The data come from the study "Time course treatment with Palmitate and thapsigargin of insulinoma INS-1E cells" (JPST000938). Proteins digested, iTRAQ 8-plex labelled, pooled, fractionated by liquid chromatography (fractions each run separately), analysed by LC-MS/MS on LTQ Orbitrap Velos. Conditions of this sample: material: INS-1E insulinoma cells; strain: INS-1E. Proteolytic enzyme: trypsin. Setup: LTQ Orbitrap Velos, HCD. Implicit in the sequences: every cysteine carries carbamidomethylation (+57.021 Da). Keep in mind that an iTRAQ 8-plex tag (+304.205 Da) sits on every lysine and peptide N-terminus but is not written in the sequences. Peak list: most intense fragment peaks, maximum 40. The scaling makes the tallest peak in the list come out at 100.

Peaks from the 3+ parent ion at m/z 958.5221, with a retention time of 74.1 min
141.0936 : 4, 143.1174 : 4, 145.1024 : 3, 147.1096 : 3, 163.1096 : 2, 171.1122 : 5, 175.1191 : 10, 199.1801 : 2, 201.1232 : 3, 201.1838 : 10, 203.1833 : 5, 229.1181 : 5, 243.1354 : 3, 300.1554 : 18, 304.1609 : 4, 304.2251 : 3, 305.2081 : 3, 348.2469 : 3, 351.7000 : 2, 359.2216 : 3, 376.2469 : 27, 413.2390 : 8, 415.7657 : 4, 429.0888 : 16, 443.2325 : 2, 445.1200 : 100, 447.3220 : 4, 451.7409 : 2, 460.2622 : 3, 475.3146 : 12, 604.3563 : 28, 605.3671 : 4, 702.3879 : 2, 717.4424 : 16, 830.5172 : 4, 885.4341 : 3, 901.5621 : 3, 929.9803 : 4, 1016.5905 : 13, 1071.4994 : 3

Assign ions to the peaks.
175.1191 y1
304.1609 y2
460.2622 y3
702.3879 y5
351.7000 y5 2+
451.7409 y7 2+
376.2469 b1
475.3146 b2
604.3563 b3
717.4424 b4
830.5172 b5
901.5621 b6
1016.5905 b7
443.2325 y3-NH3
885.4341 y7-NH3
1071.4994 y9-NH3
348.2469 a1
447.3220 a2
143.1174 internal LG-CO
171.1122 internal LG
201.1232 internal VE-CO
229.1181 internal VE
243.1354 internal EI
300.1554 internal LAD
413.2390 internal ILAD
305.2081 intact tag
605.3671 b3 13C

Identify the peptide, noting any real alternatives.
AVEILADIIQNSTLGEAEIERER (very strong, 99%)

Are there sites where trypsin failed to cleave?
1 altogether: after R21.

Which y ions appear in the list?
y1, y2, y3, y5 and y7.

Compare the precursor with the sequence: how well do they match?
The theoretical m/z is 958.5222, which gives an error of -0.1 ppm.